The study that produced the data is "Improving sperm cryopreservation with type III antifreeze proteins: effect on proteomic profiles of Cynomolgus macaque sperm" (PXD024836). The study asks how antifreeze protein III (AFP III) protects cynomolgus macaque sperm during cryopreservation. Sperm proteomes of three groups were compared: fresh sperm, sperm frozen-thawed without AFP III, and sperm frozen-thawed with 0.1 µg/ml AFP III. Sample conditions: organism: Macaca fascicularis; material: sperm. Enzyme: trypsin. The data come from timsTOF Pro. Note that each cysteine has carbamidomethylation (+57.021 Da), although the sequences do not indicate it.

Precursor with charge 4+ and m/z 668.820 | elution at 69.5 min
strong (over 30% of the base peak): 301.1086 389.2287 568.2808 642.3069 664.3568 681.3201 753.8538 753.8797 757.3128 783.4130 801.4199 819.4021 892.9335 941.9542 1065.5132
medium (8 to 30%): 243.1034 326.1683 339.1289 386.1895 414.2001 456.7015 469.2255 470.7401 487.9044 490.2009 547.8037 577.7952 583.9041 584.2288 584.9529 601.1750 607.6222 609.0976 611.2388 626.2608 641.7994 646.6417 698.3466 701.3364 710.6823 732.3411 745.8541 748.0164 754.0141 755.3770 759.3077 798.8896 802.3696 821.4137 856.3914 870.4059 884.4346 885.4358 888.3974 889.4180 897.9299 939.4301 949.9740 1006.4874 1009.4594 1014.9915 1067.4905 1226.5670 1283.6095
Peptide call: DGQLMTELFNQLESQHHFQIEK
Certainty: very likely, 90%
PTMs: none; Elemental formula: C117H178N32O38S; Monoisotopic mass: 2671.2701 Da; Matched intensity: 37%; Cleavages seen: 9 of 21; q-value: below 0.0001; Observed mass: 2671.251 Da; Order not shown by the fragments: D1-Q3, M5-L8, N10-Q11, E13-H16, F18-Q19, I20-K22
Peak labels:
301.11,b3
389.23,y3
414.20,b4
568.28,y9-H2O++
641.80,y10++
664.36,y5
698.35,y11++
753.88,y12-NH3++
757.31,b7-H2O
783.41,y6-H2O
801.42,y6
819.40,y13++
870.41,b8-H2O
884.43,y14-NH3++
888.40,b8
892.93,y14++